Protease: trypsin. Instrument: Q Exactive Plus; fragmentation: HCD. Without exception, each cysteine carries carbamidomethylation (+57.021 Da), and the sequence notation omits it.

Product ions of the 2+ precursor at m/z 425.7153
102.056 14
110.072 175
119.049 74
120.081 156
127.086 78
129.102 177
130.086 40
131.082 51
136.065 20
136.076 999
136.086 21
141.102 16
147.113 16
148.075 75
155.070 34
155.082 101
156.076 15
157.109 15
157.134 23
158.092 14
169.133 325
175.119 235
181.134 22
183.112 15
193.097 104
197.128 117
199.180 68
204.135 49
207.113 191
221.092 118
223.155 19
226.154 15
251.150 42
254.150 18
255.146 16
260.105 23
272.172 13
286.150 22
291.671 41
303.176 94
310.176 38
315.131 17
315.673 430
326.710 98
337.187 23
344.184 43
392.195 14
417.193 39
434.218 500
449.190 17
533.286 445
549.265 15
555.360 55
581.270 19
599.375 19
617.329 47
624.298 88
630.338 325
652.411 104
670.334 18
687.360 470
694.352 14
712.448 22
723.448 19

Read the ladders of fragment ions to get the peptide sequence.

The precursor ion at m/z 425.7153 carries charge 2+, so its neutral mass is 849.416 Da.

y-ion ladder, read starting at the C-terminus, from H2O plus a proton (19.018):
y1 175.119: +156.101 = R
y2 303.176: +128.057 = Q
y3 434.218: +131.042 = M
y4 533.286: +99.068 = V
y5 630.338: +97.052 = P
y6 687.360: +57.022 = G
From the end of the y ladder to the whole peptide (MH+): 163.06 = Y

Answer: the peptide is YGPVMQR, with calculated mass 849.417 Da.

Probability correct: 0.99
Annotation: {"y1": 175.119, "y2": 303.176, "y3": 434.218, "y4": 533.286, "y5": 630.338, "y5(2+)": 315.673, "y6": 687.360, "y6(2+)": 344.184, "b2": 221.092, "y1-18": 157.109, "y1-17": 158.092, "y2-17": 286.150, "y3-17": 417.193, "y6-17": 670.334, "a2": 193.097, "internal-GP-28": 127.086, "internal-GP": 155.082, "internal-PV-28": 169.133, "internal-PV": 197.128, "internal-GPV": 254.150, "internal-MQ": 260.105, "Y immonium": 136.076}